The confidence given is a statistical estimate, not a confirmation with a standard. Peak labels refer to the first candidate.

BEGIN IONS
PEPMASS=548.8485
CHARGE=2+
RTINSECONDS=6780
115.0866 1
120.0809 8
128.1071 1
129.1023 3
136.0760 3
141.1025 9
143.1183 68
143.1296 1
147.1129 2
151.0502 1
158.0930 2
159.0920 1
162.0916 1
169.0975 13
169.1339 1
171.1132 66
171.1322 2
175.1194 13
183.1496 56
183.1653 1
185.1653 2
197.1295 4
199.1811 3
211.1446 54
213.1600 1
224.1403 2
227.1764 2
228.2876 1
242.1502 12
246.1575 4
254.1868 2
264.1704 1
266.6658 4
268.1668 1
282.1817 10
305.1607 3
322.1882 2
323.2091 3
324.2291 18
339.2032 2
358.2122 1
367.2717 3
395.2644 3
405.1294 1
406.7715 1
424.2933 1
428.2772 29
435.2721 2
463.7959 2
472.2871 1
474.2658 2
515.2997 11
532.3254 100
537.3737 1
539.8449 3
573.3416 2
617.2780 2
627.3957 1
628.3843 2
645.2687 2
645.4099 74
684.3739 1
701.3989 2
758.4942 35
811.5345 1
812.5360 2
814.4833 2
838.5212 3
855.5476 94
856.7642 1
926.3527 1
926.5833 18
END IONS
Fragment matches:
120.0809,immonium F
141.1025,internal-AP-28
143.1183,a2
158.0930,y1-17
169.0975,internal-AP
171.1132,b2
175.1194,y1
183.1496,internal-PI-28
199.1811,internal-IL-28
211.1446,internal-PI
224.1403,b3-18
227.1764,internal-IL
242.1502,b3
282.1817,internal-IAP
305.1607,y2-17
322.1882,y2
323.2091,y5^2
324.2291,internal-PIL
339.2032,b4
358.2122,internal-PLF
395.2644,internal-IAPI
428.2772,y7^2
435.2721,y3
463.7959,y8^2
515.2997,y4-17
532.3254,y4
539.8449,prec-18^2
628.3843,y5-17
645.4099,y5
758.4942,y6
838.5212,y7-17
855.5476,y7
926.5833,y8
Likeliest peptide: GIAPILPLFR, 99%
Modified residues: none; Molecular formula: C54H89N13O11; Calculated monoisotopic mass: 1095.6805 Da; Mass error: +1.8 ppm; Matched intensity: 92%; Bond coverage: 8 of 9; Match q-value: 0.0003; Protein match: TOG domain-containing protein (A0A8R2LZP2); Protein positions: 2253-2262; Taxon: Bombyx mori; Stretches of unproven order: G1-I2

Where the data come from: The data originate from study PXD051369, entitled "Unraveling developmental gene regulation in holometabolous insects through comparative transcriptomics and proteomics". Source organism: Bombyx mori. The sample: material: whole animal; time: pupa, day 3 post-pupation; stage: pupa. Digestion: trypsin. The measurements used Orbitrap Exploris 480 as the mass spectrometer and HCD for fragmentation.